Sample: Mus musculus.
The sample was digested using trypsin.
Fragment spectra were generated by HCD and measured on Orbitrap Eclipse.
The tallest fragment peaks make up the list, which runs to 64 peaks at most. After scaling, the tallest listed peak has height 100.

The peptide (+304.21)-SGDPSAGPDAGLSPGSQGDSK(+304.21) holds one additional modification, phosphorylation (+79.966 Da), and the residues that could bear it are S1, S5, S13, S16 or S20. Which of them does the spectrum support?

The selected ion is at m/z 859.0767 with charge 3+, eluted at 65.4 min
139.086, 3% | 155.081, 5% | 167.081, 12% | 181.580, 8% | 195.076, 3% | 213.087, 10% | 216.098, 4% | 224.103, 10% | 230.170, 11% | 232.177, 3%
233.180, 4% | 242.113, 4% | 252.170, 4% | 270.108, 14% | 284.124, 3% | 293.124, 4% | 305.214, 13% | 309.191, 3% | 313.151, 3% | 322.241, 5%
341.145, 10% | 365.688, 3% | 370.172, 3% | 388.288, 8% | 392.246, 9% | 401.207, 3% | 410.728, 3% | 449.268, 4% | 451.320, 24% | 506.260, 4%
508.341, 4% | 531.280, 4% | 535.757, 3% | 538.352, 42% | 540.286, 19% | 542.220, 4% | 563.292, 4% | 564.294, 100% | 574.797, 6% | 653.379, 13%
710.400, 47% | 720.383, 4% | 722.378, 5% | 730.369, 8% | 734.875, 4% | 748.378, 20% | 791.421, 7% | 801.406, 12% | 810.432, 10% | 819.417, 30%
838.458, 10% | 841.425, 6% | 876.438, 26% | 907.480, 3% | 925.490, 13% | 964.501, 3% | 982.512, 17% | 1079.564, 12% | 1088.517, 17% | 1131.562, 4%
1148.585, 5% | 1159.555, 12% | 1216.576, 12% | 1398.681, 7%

The modification lies on S13, hence (+304.21)-SGDPSAGPDAGLS(+79.97)PGSQGDSK(+304.21). Checked against y8++ at 540.286, y6 at 925.490 and y7 at 982.512: S13 fits, no fit for S16. Ion evidence (y2 at 538.352, y8++ at 540.286 and y4 at 710.400) fits S13, not S20. Take b5 at 748.378, b6 at 819.417 and b7 at 876.438: this evidence fits S13 and not S5.

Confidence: 99%
Assigned peaks: 155.081 (int GP); 213.087 (int DP); 216.098 (int SQ); 224.103 (int PGS-H2O); 242.113 (int PGS); 270.108 (int GDP); 284.124 (int PDA); 305.214 (cleaved tag); 313.151 (int PSAG); 341.145 (int AGPD); 370.172 (int PGSQ); 392.246 (b1); 410.728 (y5-H2O++); 449.268 (b2); 451.320 (y1); 531.280 (y8-H2O++); 538.352 (y2); 540.286 (y8++); 542.220 (int PGSQGD); 564.294 (b3); 574.797 (y9-H3PO4++); 653.379 (y3); 710.400 (y4); 720.383 (a5); 730.369 (b5-H2O); 748.378 (b5); 791.421 (a6); 801.406 (b6-H2O); 819.417 (b6); 838.458 (y5); 876.438 (b7); 907.480 (y6-H2O); 925.490 (y6); 964.501 (y7-H2O); 982.512 (y7); 1079.564 (y8); 1088.517 (b9); 1131.562 (a10); 1148.585 (y9-H3PO4); 1159.555 (b10); 1216.576 (b11); 1398.681 (b13-H3PO4)